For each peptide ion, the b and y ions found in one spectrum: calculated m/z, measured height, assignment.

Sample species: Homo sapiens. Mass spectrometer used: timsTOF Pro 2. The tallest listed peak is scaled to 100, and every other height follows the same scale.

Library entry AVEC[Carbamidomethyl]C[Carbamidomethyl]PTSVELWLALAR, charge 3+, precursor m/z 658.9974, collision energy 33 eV
pic 359.240 / 79 "y3"
pic 430.277 / 82 "y4"
pic 460.186 / 61 "b4"
pic 543.361 / 97 "y5"
pic 620.217 / 77 "b5"
pic 717.269 / 59 "b6"
pic 729.441 / 100 "y6"
pic 818.317 / 35 "b7"
pic 842.525 / 48 "y7"
pic 905.349 / 56 "b8"
pic 971.567 / 80 "y8"
pic 1004.418 / 63 "b9"
pic 1070.636 / 25 "y9"
pic 1133.460 / 52 "b10"
pic 1258.715 / 30 "y11"

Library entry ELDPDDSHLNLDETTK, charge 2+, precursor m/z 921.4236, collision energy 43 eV
pic 349.208 / 62 "y3"
pic 358.161 / 60 "b3"
pic 593.278 / 100 "y5"
pic 685.268 / 33 "b6"
pic 820.405 / 12 "y7"
pic 909.358 / 14 "b8"
pic 933.489 / 36 "y8"
pic 1070.548 / 46 "y9"

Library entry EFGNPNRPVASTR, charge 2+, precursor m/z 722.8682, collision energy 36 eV
pic 334.140 / 41 "b3"
pic 434.236 / 100 "y4"
pic 448.183 / 20 "b4"
pic 630.357 / 98 "y6"
pic 815.379 / 38 "b7"
pic 1082.538 / 23 "b10"
pic 1169.570 / 35 "b11"

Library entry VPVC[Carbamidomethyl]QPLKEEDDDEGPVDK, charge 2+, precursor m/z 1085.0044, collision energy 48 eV
pic 458.261 / 65 "y4"
pic 515.282 / 80 "y5"
pic 584.286 / 100 "b5"
pic 644.325 / 59 "y6"
pic 759.352 / 18 "y7"
pic 794.423 / 57 "b7"
pic 922.518 / 61 "b8"
pic 989.406 / 53 "y9"
pic 1585.723 / 22 "y14"

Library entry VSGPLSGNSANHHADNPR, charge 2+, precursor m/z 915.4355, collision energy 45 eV
pic 386.215 / 84 "y3"
pic 709.338 / 79 "y6"
pic 1031.477 / 100 "y9"
pic 1232.552 / 46 "y11"
pic 1329.629 / 57 "b14"
pic 1489.689 / 83 "y14"

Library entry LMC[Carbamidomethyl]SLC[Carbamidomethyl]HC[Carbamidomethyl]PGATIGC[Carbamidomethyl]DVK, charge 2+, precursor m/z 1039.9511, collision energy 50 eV
pic 246.181 / 37 "y2"
pic 361.208 / 100 "y3"
pic 405.162 / 25 "b3"
pic 492.194 / 35 "b4"
pic 521.239 / 16 "y4"
pic 578.260 / 82 "y5"
pic 605.279 / 8 "b5"
pic 691.344 / 23 "y6"
pic 765.309 / 4 "b6"
pic 792.392 / 39 "y7"
pic 863.429 / 18 "y8"
pic 902.368 / 34 "b7"
pic 920.451 / 23 "y9"
pic 1017.503 / 65 "y10"
pic 1062.399 / 48 "b8"
pic 1177.534 / 17 "y11"
pic 1287.510 / 14 "b11"
pic 1314.593 / 14 "y12"
pic 1388.558 / 16 "b12"